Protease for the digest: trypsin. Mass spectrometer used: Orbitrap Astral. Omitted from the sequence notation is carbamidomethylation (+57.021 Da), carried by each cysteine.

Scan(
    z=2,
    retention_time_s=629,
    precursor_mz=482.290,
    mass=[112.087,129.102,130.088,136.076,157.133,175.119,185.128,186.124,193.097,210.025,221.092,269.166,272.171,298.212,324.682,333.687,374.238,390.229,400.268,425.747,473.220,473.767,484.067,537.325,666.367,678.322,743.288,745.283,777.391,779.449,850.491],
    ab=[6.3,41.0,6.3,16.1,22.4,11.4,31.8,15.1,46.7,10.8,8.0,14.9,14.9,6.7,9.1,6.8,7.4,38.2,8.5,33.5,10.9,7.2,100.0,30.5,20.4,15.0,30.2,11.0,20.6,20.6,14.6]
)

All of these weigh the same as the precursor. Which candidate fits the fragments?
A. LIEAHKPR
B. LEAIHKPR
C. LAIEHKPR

Answer: C
The b and y ion matches total 7 for A, 7 for B and 13 for C.

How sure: very high
Fragment ions: {"y6++": 390.229, "y7++": 425.747, "b2": 185.128, "y4": 537.325, "a2": 157.133, "y6": 779.449, "y5": 666.367, "y4++": 269.166, "y2": 272.171, "y7": 850.491, "y1": 175.119, "y5-H2O++": 324.682, "y3": 400.268, "y5++": 333.687, "b3": 298.212, "imm R-NH3": 112.087}